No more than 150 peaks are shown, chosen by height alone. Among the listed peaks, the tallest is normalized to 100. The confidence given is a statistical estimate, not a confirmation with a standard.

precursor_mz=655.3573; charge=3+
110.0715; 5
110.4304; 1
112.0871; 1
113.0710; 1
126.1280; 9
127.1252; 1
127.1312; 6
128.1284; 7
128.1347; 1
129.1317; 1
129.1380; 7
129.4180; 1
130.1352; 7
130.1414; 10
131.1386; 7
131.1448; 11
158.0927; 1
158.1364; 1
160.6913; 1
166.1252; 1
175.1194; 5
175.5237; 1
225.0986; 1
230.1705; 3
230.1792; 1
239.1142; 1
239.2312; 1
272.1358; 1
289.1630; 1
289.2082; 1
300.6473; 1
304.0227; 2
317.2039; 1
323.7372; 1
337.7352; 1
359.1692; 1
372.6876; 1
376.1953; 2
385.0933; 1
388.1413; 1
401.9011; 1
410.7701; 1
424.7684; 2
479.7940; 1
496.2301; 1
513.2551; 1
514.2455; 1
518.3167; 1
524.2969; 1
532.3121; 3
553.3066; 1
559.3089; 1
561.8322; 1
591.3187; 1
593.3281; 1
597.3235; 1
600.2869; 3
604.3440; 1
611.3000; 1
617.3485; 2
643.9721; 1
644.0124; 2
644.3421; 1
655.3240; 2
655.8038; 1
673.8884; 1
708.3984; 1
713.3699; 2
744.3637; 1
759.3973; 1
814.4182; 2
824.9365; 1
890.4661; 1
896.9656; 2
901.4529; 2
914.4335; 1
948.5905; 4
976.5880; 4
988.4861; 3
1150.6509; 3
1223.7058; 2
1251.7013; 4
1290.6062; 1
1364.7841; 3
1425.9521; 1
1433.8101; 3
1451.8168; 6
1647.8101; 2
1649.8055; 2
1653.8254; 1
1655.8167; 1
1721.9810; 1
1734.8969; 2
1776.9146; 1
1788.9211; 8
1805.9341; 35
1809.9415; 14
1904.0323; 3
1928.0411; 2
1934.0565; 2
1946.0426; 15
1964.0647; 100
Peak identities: 175.1194 y1; 289.1630 y2; 376.1953 y3; 513.2551 y4; 600.2869 y5; 300.6473 y5(2+); 713.3699 y6; 814.4182 y7; 901.4529 y8; 988.4861 y9; 1290.6062 y12; 317.2039 b1; 337.7352 b2(2+); 424.7684 b4(2+); 976.5880 b5; 532.3121 b6(2+); 1150.6509 b7; 1251.7013 b8; 1364.7841 b9; 1451.8168 b10; 158.0927 y1-NH3; 272.1358 y2-NH3; 359.1692 y3-NH3; 496.2301 y4-NH3; 479.7940 b5-H2O(2+); 617.3485 b8-H2O(2+); 673.8884 b9-H2O(2+); 1433.8101 b10-H2O; 289.2082 a1; 948.5905 a5; 1223.7058 a8; 1964.0647 p; 110.0715 imm. H; 112.0871 imm. R-NH3; 230.1705 intact tag; 126.1280 reporter; 127.1252 reporter; 127.1312 reporter; 128.1284 reporter; 128.1347 reporter; 129.1317 reporter; 129.1380 reporter; 130.1352 reporter; 130.1414 reporter; 131.1386 reporter; 131.1448 reporter
Suggested sequence: [+229.1629]-SK[+229.1629]SSQSSTLSHSNR
Match probability: 0.99
PTMs: a TMT 6/10/11-plex tag on the N-terminus and a TMT 6/10/11-plex tag on K2; Elemental formula: C74[13C]8H140N24[15N]2O29; Precursor error: +0.6 ppm; Share of listed intensity explained: 67%; Bond coverage: 12 of 13; Protein: Plakophilin-1 (PKP1, Q13835); Residues: 54-67; Taxon: Homo sapiens; Observed mass: 1963.050 Da; Stretches of unproven order: none

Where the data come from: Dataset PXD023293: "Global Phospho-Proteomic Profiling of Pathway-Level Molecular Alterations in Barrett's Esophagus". Sample: Homo sapiens. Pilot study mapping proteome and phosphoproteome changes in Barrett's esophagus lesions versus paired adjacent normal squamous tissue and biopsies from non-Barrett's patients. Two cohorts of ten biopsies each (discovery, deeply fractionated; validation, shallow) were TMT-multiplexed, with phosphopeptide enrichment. Recorded for this sample: material: esophageal biopsy; multiplexed: Barrett's esophagus, paired adjacent normal and non-Barrett's control biopsies. The protease here was trypsin. Measurements were performed with Q Exactive HF-X as the instrument. Charge deconvolution was applied to those fragments whose charge was readable.